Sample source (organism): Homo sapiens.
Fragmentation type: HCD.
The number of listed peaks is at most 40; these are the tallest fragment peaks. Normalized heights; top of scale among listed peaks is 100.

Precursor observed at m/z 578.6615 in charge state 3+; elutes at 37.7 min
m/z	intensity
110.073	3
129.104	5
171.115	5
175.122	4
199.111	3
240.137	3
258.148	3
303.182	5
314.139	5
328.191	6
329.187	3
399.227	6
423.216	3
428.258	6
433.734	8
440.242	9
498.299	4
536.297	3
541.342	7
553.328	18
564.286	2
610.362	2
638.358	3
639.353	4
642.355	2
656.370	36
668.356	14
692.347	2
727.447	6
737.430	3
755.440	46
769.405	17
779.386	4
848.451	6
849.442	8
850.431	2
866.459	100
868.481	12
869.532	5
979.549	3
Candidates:
#1 KEAVLDVIPTDIHQR | 0.99
Mods: none; Chemical formula: C76H128N22O24; Theoretical neutral mass: 1732.9472 Da; Neutral mass: 1732.963 Da
Annotation:
immonium H: 110.073
internal AV: 171.115
y1: 175.122
internal PT: 199.111
b2-H2O: 240.137
b2: 258.148
y2: 303.182
internal PTD: 314.139
internal VLD: 328.191
b3: 329.187
internal AVLD: 399.227
y3-NH3: 423.216
b4: 428.258
y7++: 433.734
y3: 440.242
y4-NH3: 536.297
b5: 541.342
y4: 553.328
internal PTDIH: 564.286
b6-H2O: 638.358
b6: 656.370
y5: 668.356
internal PTDIHQ: 692.347
a7: 727.447
b7-H2O: 737.430
b7: 755.440
y6: 769.405
y7-H2O: 848.451
y7: 866.459
y8: 979.549